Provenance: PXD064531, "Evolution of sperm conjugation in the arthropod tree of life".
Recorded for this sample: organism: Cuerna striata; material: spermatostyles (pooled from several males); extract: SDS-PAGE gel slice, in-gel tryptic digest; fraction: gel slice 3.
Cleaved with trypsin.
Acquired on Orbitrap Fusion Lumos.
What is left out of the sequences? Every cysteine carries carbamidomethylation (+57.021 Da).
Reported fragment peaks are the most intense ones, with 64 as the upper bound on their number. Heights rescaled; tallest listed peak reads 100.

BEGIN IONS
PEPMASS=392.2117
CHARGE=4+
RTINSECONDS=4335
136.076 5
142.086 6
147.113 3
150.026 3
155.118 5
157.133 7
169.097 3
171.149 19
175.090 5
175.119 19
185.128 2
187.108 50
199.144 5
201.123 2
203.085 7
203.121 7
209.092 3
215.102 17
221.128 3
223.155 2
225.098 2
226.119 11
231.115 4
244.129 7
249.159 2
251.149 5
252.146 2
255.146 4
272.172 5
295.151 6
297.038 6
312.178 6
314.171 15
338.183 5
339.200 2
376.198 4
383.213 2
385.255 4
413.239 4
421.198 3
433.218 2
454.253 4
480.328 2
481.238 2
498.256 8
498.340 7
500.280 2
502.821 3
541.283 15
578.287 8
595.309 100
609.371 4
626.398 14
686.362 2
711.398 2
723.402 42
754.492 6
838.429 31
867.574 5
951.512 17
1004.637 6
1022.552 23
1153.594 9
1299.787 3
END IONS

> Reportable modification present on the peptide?
No reportable modification.

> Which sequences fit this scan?
DVVVMALDKPWHR
Posterior probability: 99%

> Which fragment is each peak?
175.119 -> y1; 312.178 -> y2; 498.256 -> y3; 595.309 -> y4; 723.402 -> y5; 838.429 -> y6; 951.512 -> y7; 1022.552 -> y8; 1153.594 -> y9; 215.102 -> b2; 314.171 -> b3; 413.239 -> b4; 295.151 -> y2-NH3; 578.287 -> y4-NH3; 187.108 -> a2; 157.133 -> int AL-CO; 171.149 -> int VV-CO; 175.090 -> int MA-CO; 185.128 -> int AL; 199.144 -> int VV; 203.085 -> int MA; 203.121 -> int VM-CO; 231.115 -> int VM; 244.129 -> int DK; 421.198 -> int PWH
Probable second peptide in the scan: SHLPLQLLPR (3+, m/z 391.91): 225.098 -> b2; 272.172 -> y2; 338.183 -> b3; 385.255 -> y3; 498.340 -> y4; 626.398 -> y5